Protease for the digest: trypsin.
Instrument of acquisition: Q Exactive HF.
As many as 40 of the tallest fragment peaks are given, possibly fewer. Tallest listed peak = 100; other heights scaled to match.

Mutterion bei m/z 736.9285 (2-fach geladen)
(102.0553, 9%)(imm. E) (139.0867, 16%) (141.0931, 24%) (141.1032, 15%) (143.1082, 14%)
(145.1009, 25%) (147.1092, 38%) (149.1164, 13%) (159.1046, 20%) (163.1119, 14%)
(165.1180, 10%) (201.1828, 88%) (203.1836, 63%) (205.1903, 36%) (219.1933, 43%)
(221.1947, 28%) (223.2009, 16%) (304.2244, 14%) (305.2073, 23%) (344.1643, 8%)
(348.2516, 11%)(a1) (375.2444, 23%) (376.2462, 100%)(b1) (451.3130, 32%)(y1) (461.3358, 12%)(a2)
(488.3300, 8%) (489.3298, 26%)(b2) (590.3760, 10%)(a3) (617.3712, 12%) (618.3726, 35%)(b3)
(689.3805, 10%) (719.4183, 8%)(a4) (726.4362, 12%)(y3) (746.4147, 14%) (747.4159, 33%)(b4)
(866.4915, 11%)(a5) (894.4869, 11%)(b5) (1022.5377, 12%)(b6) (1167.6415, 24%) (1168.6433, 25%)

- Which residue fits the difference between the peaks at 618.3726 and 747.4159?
  They sit 129.0433 apart, and that matches glutamate (E) (residue mass 129.0426).

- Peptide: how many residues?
  The peptide has 7 residues.

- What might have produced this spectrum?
  [+304.2054]-ALEEFQK[+304.2054], probability 0.98

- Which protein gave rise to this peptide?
  Complement component C8 beta chain (A0A8C2P074), residues 583 to 589; it is shared, with other genes numbering 5.

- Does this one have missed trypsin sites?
  No site was missed.

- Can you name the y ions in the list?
  y1 and y3.

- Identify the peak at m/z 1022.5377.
  Peak m/z 1022.5377 -> b6: the first 6 residues (ALEEFQ), charge 1+.